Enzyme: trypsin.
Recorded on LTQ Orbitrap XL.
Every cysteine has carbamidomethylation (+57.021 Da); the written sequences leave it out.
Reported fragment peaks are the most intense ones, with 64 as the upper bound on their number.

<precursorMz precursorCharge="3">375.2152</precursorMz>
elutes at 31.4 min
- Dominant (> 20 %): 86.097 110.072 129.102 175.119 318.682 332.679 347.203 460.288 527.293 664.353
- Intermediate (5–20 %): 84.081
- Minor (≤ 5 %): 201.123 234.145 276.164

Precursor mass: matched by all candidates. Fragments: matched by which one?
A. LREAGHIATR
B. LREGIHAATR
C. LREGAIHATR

Answer: A

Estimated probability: 99%
Peak annotations: 86.097 L/I immonium | 110.072 H immonium | 175.119 y1 | 276.164 y2 | 318.682 y6-H2O^2 | 332.679 b6^2 | 347.203 y3 | 460.288 y4 | 527.293 b5 | 664.353 b6